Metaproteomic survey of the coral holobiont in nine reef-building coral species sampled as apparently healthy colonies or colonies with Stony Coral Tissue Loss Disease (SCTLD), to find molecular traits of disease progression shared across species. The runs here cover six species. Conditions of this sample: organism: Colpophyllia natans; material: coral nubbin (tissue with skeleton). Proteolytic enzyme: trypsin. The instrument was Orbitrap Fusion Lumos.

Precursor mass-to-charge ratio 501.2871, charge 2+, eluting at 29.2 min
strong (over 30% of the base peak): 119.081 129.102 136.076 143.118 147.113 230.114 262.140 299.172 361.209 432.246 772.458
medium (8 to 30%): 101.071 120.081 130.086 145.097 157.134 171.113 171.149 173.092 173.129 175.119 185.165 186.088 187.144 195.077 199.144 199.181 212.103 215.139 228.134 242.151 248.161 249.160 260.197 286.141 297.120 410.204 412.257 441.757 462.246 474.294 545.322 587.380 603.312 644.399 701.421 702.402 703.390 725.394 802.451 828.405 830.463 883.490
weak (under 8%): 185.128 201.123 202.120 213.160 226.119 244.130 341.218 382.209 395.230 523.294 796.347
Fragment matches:
ion	m/z
imm(Q)	101.071
y1-H2O+	129.102
y1-NH3+	130.086
y1+	147.113
a2+	202.120
b2-H2O+	212.103
b2+	230.114
y2-H2O+	244.130
y2+	262.140
ANL internal	299.172
NLL internal	341.218
y3+	361.209
ANLL internal	412.257
y8-H2O++	441.757
y4+	474.294
y5+	587.380
y6+	701.421
y7+	772.458
y8-NH3+	883.490
First choice: TQANLLVDK (99%)
Modified residues: none
Molecular formula: C43H76N12O15
Calculated monoisotopic mass: 1000.5553 Da
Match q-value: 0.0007
Neutral mass: 1000.560 Da
Stretches of unproven order: T1-Q2